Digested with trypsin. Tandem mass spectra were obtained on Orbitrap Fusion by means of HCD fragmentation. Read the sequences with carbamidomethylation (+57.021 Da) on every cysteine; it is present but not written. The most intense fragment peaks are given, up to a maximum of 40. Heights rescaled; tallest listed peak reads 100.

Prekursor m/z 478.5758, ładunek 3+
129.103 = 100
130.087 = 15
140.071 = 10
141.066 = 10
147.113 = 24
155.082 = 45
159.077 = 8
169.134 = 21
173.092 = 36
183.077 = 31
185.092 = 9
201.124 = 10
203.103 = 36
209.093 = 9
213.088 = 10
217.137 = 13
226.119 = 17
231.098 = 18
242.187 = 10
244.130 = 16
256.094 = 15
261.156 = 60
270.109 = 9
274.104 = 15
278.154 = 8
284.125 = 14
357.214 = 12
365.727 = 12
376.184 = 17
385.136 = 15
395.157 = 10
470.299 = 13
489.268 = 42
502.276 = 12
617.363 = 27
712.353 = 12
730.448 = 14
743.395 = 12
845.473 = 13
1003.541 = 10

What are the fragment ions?
  147.113 y1 +K
  261.156 y2 +N
  376.184 y3 +D
  489.268 y4 +L
  617.363 y5 +K
  730.448 y6 +L
  365.727 y6^2
  845.473 y7 +D
  1003.541 y9 +GT
  502.276 y9^2
  129.103 y1-H2O
  130.087 y1-NH3
  244.130 y2-NH3
  357.214 y6-NH3^2
  183.077 b2-H2O
  284.125 b3-H2O
  173.092 a2
  141.066 internal GT-H2O
  159.077 internal GT
  203.103 internal TE-CO
  213.088 internal TE-H2O
  231.098 internal TE
  242.187 internal LK
  256.094 internal GTD-H2O
  274.104 internal GTD
  470.299 internal DLKL

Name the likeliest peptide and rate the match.
EATEGTDLKLDNK - 99%

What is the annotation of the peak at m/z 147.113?
mz=147.113; ion=y1; description=the last residue (K), charge 1+

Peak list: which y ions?
y1, y2, y3, y4, y5, y6, y7 and y9.